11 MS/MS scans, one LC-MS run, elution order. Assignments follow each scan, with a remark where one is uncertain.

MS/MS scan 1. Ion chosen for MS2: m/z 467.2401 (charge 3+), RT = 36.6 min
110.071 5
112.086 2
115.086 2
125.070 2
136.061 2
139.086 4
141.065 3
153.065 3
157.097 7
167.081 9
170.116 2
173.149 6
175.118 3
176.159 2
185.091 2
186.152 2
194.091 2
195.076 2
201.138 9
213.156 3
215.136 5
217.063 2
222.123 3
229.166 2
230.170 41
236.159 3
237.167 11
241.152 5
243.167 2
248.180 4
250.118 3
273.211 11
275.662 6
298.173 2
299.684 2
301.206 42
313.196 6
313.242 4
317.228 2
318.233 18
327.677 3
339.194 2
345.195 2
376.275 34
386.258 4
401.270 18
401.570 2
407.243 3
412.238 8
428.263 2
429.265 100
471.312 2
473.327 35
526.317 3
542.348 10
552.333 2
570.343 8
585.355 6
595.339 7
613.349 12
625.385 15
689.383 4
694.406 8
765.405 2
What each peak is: b2 (429.265), b1 (301.206), cleaved tag (230.170), y2 (473.327), y1 (376.275), a2 (401.270), b4 (613.349), a1 (273.211), y2^2 (237.167), y3-H3PO4 (542.348), internal PS-H2O (167.081), b2-NH3 (412.238), internal PS-CO (157.097), b4-H2O (595.339), a4 (585.355), y4-H3PO4 (689.383), b3 (526.317), internal PS (185.091), y4-H3PO4^2 (345.195)
Candidates:
- [+229.1629]-AQPSM[+15.9949]S[+79.9663]PK[+229.1629] [confident, 99%]
PTMs: a TMT 6/10/11-plex tag on the N-terminus, oxidation on M5, phosphorylation on S6 and a TMT 6/10/11-plex tag on K8; Monoisotopic mass: 1398.6984 Da; Mass error: +0.1 ppm; Explained intensity: 67%; Stretches of unproven order: M5-S6

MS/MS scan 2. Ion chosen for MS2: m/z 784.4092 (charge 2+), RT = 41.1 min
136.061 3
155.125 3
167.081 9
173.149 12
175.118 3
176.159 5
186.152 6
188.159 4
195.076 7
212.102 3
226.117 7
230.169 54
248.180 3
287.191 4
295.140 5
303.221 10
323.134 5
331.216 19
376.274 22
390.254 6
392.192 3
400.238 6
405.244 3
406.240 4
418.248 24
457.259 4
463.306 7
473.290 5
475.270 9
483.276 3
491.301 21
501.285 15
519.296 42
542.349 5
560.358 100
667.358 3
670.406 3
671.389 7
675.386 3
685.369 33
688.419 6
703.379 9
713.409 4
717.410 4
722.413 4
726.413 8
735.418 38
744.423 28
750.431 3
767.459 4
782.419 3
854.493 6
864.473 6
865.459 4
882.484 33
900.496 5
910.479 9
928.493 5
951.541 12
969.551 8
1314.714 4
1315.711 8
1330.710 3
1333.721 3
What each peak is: y3 (560.358), cleaved tag (230.169), b3 (519.296), precursor-H3PO4^2 (735.418), b5-H3PO4 (685.369), b2 (418.248), y1 (376.274), a3 (491.301), b1 (331.216), b3-H2O (501.285), y7-H3PO4 (951.541), a1 (303.221), b7-H3PO4 (910.479), y4-NH3 (671.389), y2 (463.306), internal PQ (226.117), y6-H3PO4 (854.493), a2 (390.254), b2-H2O (400.238), y4 (688.419), y3-H2O (542.349), y5-H2O (767.459), b6-H3PO4 (782.419), y4-H2O (670.406)
Candidates:
- [+229.1629]-TSTPS[+79.9663]PQPSK[+229.1629] [confident, 98%]
PTMs: a TMT 6/10/11-plex tag on the N-terminus, phosphorylation on S5 and a TMT 6/10/11-plex tag on K10; Monoisotopic mass: 1566.8060 Da; Mass error: -1.4 ppm; Explained intensity: 65%; Stretches of unproven order: P4-P6

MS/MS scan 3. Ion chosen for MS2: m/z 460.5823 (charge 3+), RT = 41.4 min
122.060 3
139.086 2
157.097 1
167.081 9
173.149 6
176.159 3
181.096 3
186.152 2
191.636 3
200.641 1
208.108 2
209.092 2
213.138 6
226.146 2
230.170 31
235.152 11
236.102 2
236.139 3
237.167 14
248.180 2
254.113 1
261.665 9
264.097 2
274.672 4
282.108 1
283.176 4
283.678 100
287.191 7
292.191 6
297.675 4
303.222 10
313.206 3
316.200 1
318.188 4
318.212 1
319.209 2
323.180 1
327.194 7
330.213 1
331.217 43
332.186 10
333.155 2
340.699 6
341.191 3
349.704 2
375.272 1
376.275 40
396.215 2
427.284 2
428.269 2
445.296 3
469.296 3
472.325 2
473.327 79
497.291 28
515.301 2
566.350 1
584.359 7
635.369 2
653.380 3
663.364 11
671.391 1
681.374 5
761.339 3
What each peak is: y2 (473.327), b1 (331.217), y1 (376.275), cleaved tag (230.170), b3-H3PO4 (497.291), y2^2 (237.167), a1 (303.222), y3-NH3 (584.359), b5-H3PO4 (681.374), b5-H2O (761.339), b2 (428.269), y4-NH3 (671.391)
Candidates:
- [+229.1629]-TPS[+79.9663]PSQPK[+229.1629] [fairly confident, 95%]
PTMs: a TMT 6/10/11-plex tag on the N-terminus, phosphorylation on S3 and a TMT 6/10/11-plex tag on K8; Monoisotopic mass: 1378.7263 Da; Mass error: -0.9 ppm; Explained intensity: 49%; Stretches of unproven order: S3-Q6

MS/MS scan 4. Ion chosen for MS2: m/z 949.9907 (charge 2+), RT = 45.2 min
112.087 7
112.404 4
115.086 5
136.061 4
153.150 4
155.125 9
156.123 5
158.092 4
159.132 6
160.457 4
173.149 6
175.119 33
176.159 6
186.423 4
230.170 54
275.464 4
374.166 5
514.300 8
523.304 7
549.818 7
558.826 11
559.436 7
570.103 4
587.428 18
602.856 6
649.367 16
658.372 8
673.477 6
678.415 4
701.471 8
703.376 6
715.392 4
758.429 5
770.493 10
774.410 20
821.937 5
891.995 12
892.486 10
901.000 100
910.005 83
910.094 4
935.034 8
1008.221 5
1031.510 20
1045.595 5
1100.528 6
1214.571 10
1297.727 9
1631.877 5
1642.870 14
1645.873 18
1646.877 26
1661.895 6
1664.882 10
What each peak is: precursor-H3PO4^2 (901.000), cleaved tag (230.170), y1 (175.119), y7 (774.410), y10 (1031.510), b1 (587.428), b9-H3PO4^2 (649.367), b3-H3PO4 (770.493), y12-H3PO4 (1214.571), b9-H3PO4 (1297.727), b2 (701.471), b6-H3PO4^2 (514.300), b7-H3PO4^2 (549.818), a1 (559.436), imm R-NH3 (112.087), y11-H3PO4 (1100.528), a2 (673.477), y6 (703.376), y3-NH3 (374.166), y1-NH3 (158.092)
Candidates:
- [+229.1629]-K[+229.1629]NS[+79.9663]GAEAAQLSER [confident, 99%]
PTMs: a TMT 6/10/11-plex tag on the N-terminus, a TMT 6/10/11-plex tag on K1 and phosphorylation on S3; Monoisotopic mass: 1897.9665 Da; Mass error: +0.2 ppm; Explained intensity: 52%; Stretches of unproven order: G4-E6, A8-E12

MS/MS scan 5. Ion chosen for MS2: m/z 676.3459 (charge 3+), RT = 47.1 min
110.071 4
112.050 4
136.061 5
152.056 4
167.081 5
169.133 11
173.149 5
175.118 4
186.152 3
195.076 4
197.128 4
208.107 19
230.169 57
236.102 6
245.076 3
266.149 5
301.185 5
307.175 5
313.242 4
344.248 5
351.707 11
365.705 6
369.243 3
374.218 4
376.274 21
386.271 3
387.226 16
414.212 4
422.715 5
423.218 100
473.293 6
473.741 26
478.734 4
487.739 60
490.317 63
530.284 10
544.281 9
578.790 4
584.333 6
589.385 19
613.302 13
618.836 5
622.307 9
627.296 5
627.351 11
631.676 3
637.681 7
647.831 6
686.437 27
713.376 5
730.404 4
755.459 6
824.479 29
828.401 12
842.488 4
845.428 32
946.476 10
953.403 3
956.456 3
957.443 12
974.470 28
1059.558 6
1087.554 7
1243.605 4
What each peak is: b5^2 (423.218), y2 (490.317), b6^2 (487.739), cleaved tag (230.169), b5 (845.428), b6 (974.470), y4 (686.437), y1 (376.274), y3 (589.385), b5-NH3 (828.401), b6-NH3 (957.443), internal PV-CO (169.133), a6 (946.476), b7^2 (544.281), b9-H3PO4^2 (622.307), b7 (1087.554), b3-NH3 (584.333), b4^2 (365.705), a7 (1059.558), y2-NH3 (473.293), y5-H2O (755.459), b3^2 (301.185), b4-NH3 (713.376), b6-H2O^2 (478.734), b9-H3PO4 (1243.605), y6-H3PO4 (842.488), b8-H3PO4^2 (578.790), b5-H2O^2 (414.212), b4 (730.404), internal PV (197.128), internal ED (245.076), b1 (386.271), b6-H2O (956.456)
Candidates:
- [+229.1629]-RSQEDEIS[+79.9663]SPVNK[+229.1629] [tentative, 55%]
- [+229.1629]-RSQEDEISS[+79.9663]PVNK[+229.1629] [tentative, 40%]
The peaks do not settle the modification site.

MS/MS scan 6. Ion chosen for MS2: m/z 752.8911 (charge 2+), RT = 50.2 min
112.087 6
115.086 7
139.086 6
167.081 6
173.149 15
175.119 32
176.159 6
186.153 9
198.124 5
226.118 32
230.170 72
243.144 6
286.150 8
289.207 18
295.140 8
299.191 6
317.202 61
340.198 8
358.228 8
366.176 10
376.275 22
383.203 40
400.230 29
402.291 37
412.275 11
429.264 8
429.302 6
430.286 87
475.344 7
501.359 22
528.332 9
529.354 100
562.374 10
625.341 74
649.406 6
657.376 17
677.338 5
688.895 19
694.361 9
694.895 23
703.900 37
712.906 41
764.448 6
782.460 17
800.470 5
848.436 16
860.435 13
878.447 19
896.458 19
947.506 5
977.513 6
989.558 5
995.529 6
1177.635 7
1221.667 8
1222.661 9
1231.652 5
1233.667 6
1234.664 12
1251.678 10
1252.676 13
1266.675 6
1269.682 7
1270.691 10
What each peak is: b3 (529.354), b2 (430.286), y5 (625.341), cleaved tag (230.170), b1 (317.202), y3-NH3 (383.203), a2 (402.291), precursor-H3PO4^2 (703.900), internal PQ (226.118), y1 (175.119), y3 (400.230), a3 (501.359), y8-H3PO4 (878.447), a1 (289.207), b6-H3PO4 (782.460), b2-H2O (412.275), y6-H3PO4 (694.361), y2-NH3 (286.150), imm R-NH3 (112.087), y9-H3PO4 (977.513), internal PQ-CO (198.124)
Candidates:
- [+229.1629]-SIVPSS[+79.9663]PQPQR [fairly confident, 95%]
PTMs: a TMT 6/10/11-plex tag on the N-terminus and phosphorylation on S6; Monoisotopic mass: 1503.7649 Da; Mass error: +1.8 ppm; Explained intensity: 62%; Stretches of unproven order: P4-S6, P7-Q8, P9-Q10

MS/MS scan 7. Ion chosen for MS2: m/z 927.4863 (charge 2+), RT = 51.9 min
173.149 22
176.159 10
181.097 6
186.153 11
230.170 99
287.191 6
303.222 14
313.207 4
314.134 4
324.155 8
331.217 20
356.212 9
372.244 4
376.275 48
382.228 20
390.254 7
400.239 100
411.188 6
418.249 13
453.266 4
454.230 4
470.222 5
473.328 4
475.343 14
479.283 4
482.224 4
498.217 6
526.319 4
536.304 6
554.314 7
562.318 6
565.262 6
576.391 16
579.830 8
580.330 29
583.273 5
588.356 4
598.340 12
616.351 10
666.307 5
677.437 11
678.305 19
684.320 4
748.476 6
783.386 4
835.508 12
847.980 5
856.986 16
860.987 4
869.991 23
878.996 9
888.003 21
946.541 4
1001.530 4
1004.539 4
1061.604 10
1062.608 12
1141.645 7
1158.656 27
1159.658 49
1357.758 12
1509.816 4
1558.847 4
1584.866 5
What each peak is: b2-H3PO4 (400.239), cleaved tag (230.170), y1 (376.275), y9 (1158.656), b1 (331.217), b4-H2O (678.305), y3 (576.391), a1 (303.222), y2 (475.343), y8+i (1062.608), b4-H3PO4 (598.340), y6 (835.508), y4 (677.437), y8 (1061.604), y9^2 (579.830), internal PPE (324.155), b2 (498.217), internal PPES (411.188), y5 (748.476), internal PPESAT (583.273), a2 (470.222), internal PPESA (482.224), internal PES (314.134), y7-H2O (946.541)
Candidates:
- [+229.1629]-TS[+79.9663]PTPPESATTVK[+229.1629] [fairly confident, 85%]
- [+229.1629]-TSPT[+79.9663]PPESATTVK[+229.1629] [doubtful, 10%]
The peaks do not settle the modification site.
PTMs: a TMT 6/10/11-plex tag on the N-terminus, phosphorylation on S2 and a TMT 6/10/11-plex tag on K13; Monoisotopic mass: 1852.9589 Da; Mass error: -0.5 ppm; Explained intensity: 55%; Stretches of unproven order: P3-T4, P6-E7

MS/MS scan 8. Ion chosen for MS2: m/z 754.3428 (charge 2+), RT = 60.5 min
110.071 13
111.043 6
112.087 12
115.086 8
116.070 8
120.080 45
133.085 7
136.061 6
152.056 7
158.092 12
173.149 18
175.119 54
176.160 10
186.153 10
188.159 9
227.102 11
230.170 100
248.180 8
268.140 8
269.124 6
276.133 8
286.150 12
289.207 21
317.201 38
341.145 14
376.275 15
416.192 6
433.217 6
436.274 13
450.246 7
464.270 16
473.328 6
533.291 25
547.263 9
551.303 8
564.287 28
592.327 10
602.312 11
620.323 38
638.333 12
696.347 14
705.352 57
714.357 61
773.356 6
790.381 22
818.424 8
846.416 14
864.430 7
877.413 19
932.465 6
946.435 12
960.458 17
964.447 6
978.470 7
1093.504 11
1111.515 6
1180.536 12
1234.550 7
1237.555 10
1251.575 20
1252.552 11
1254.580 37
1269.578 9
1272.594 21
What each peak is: cleaved tag (230.170), precursor-H3PO4^2 (705.352), y1 (175.119), imm F (120.080), b4-H3PO4 (620.323), b1 (317.201), y4 (564.287), b3-H3PO4 (533.291), y6 (790.381), a1 (289.207), y7 (877.413), b7-H3PO4 (960.458), b2 (464.270), b6-H3PO4 (846.416), internal PEN (341.145), a2 (436.274), y8-H3PO4 (946.435), y2-NH3 (286.150), imm R-NH3 (112.087), y1-NH3 (158.092), internal PE (227.102), y9-H3PO4 (1093.504), y4-NH3 (547.263), internal FQ (276.133), y3 (450.246), y6-NH3 (773.356), y3-NH3 (433.217)
Candidates:
- [+229.1629]-SFS[+79.9663]SPENFQR [tentative, 50%]
- [+229.1629]-SFSS[+79.9663]PENFQR [tentative, 45%]
The peaks do not settle the modification site.

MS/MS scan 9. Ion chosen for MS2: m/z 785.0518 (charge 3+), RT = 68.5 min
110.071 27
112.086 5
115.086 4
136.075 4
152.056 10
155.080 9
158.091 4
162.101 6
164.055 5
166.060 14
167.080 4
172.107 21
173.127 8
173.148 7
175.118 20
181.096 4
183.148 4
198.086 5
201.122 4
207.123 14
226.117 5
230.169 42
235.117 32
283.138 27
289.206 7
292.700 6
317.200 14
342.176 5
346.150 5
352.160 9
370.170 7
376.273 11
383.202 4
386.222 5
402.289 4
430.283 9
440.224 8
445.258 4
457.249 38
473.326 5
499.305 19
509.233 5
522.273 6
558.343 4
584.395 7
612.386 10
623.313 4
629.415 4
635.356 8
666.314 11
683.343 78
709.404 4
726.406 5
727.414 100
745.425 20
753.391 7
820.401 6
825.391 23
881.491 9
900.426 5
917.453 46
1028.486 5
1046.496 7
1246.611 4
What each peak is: b5-H3PO4 (727.414), y6 (683.343), y8 (917.453), cleaved tag (230.169), y4 (457.249), internal PH (235.117), imm H (110.071), internal PGQ (283.138), b5 (825.391), y1 (175.118), b3-H3PO4 (499.305), internal PH-CO (207.123), b1 (317.200), y6-NH3 (666.314), b4-H3PO4 (612.386), internal PG (155.080), b7-H3PO4 (881.491), b2 (430.283), internal SL-CO (173.127), y4-NH3 (440.224), y9 (1046.496), internal PGQS (370.170), a1 (289.206), y7 (820.401), imm R-NH3 (112.086), y9-H2O (1028.486), internal PQ (226.117), internal PEGPQ (509.233), y8-NH3 (900.426), y6^2 (342.176), a2 (402.289), y3-NH3 (383.202), y1-NH3 (158.091), internal SL (201.122), y11 (1246.611)
Candidates:
- [+229.1629]-SLS[+79.9663]LDPGQSLEPHPEGPQR [confident, 99%]
PTMs: a TMT 6/10/11-plex tag on the N-terminus and phosphorylation on S3; Monoisotopic mass: 2352.1314 Da; Mass error: +0.9 ppm; Explained intensity: 75%; Stretches of unproven order: S3-D5, P6-Q8, S9-L10, P14-E15, G16-Q18

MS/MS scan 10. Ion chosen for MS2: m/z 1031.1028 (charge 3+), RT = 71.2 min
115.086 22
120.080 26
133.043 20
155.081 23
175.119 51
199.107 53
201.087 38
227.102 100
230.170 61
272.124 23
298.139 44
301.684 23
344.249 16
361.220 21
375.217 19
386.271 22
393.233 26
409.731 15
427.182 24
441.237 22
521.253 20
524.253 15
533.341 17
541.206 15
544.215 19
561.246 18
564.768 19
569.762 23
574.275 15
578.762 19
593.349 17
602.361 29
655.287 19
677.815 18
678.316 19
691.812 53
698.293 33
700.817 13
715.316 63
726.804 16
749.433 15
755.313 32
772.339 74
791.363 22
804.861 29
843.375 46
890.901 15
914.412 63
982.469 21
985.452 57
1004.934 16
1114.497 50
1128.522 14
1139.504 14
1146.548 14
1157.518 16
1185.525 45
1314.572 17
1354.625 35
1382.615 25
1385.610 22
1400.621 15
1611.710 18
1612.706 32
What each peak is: internal PE (227.102), y7 (772.339), y6 (715.316), y9 (914.412), cleaved tag (230.170), y10 (985.452), internal PE-CO (199.107), b9-H3PO4^2 (691.812), y1 (175.119), y11 (1114.497), y8 (843.375), y12 (1185.525), internal PEA (298.139), internal EA (201.087), y6-NH3 (698.293), y7-NH3 (755.313), y16+i (1612.706), b3-H3PO4 (602.361), b11-H3PO4^2 (804.861), imm F (120.080), b9-H3PO4 (1382.615), internal EPEA (427.182), y4-H2O^2 (272.124), internal GP (155.081), b3-H3PO4^2 (301.684), y14 (1385.610), b1 (386.271), imm C(cam) (133.043), y4-NH3 (544.215), b4-H3PO4^2 (375.217), b7-H3PO4^2 (578.762), y4 (561.246), y16 (1611.710), y13 (1314.572), b2 (533.341), b15-H3PO4^2 (1004.934), internal PGPC[+57.0215]E (541.206), b4-H3PO4 (749.433)
Candidates:
- [+229.1629]-RFS[+79.9663]FC[+57.0215]C[+57.0215]SPEPEAEAEAAAGPGPC[+57.0215]ER [confident, 98%]
PTMs: a TMT 6/10/11-plex tag on the N-terminus, phosphorylation on S3, carbamidomethylation on C5, carbamidomethylation on C6 and carbamidomethylation on C23; Monoisotopic mass: 3090.2874 Da; Mass error: -0.3 ppm; Explained intensity: 73%; Stretches of unproven order: S3-E9, P10-E11, P20-G21, P22-E24

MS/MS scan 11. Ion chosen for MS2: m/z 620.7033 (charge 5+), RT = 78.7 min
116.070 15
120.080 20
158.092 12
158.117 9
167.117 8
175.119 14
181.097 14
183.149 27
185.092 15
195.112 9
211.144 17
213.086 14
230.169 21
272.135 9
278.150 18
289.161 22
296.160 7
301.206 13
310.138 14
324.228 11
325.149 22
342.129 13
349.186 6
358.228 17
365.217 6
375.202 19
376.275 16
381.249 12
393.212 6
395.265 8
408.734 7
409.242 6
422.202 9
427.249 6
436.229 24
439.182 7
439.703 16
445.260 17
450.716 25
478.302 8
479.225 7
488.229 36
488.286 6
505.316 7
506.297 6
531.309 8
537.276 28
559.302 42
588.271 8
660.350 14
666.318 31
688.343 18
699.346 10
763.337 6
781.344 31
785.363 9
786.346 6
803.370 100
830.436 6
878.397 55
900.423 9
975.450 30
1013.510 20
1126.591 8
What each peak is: b6 (803.370), y8 (878.397), b4 (559.302), y9^2 (488.229), y7 (781.344), y6 (666.318), y9 (975.450), y5 (537.276), internal PI-CO (183.149), y4 (436.229), y3 (289.161), y6-NH3^2 (325.149), cleaved tag (230.169), imm F (120.080), b8 (1013.510), internal PPT-H2O (278.150), b5 (688.343), internal PI (211.144), b3 (445.260), b2 (358.228), y8^2 (439.703), internal PS (185.092), y1 (175.119), a5 (660.350), internal PPD (310.138), internal DP (213.086), b1 (301.206), internal EDP (342.129), y1-NH3 (158.092), internal PIL (324.228), internal PP (195.112), y3-NH3 (272.135), b6-H2O (785.363), b7 (900.423), internal PILA (395.265), a4 (531.309), internal PP-CO (167.117), b9 (1126.591), y9-H2O^2 (479.225), internal PPDE (439.182), internal PPT (296.160), b3-H2O (427.249), internal PPTI (409.242), internal PPPTI (506.297), y7-H2O (763.337), b6-NH3 (786.346), internal PPPT (393.212)
Candidates:
- [+229.1629]-AGSNEDPILAPSGT[+79.9663]PPPTIPPDETFGGR [tentative, 60%]
- [+229.1629]-AGSNEDPILAPS[+79.9663]GTPPPTIPPDETFGGR [doubtful, 20%]
- [+229.1629]-AGSNEDPILAPSGTPPPT[+79.9663]IPPDETFGGR [doubtful, 15%]
The peaks do not settle the modification site.

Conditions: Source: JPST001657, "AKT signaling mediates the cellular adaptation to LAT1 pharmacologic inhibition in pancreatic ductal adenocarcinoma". The sample material stems from Homo sapiens. Enzymatic digestion was performed using trypsin. Spectra were acquired on Q Exactive.